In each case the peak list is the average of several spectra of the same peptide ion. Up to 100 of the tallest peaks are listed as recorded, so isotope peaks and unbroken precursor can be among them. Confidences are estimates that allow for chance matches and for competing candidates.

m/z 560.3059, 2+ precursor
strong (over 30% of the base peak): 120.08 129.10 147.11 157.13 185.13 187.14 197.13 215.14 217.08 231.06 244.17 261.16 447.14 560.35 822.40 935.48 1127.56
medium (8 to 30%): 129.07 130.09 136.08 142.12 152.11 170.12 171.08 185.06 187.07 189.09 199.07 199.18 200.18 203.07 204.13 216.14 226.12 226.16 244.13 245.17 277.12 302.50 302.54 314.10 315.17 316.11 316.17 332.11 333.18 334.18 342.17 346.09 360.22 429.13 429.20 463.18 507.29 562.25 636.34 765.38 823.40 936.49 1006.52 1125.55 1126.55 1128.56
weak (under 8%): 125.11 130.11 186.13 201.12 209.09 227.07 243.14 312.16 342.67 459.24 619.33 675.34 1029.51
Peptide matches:
1) IALGEEFVNK (prob. 99%)
Modifications: none | Formula: C51H82N12O16 | Monoisotopic mass: 1118.5972 Da | Explained intensity: 42% | Residues whose order the peaks leave open: none
Peaks accounted for:
120.08	Imm-F
129.10	y1-H2O
130.09	y1-NH3
130.11	y1-H2O 13C
147.11	y1
157.13	a2
185.13	b2
186.13	b2 13C
243.14	y2-H2O
244.13	y2-NH3
261.16	y2
316.11	int GEE
360.22	y3
429.20	int LGEE
459.24	y8-H2O++
463.18	int GEEF
507.29	y4
636.34	y5
765.38	y6
822.40	y7
823.40	y7 13C
935.48	y8
936.49	y8 13C
1006.52	y9

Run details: Sample source (organism): Escherichia coli. Fragmentation technique: HCD.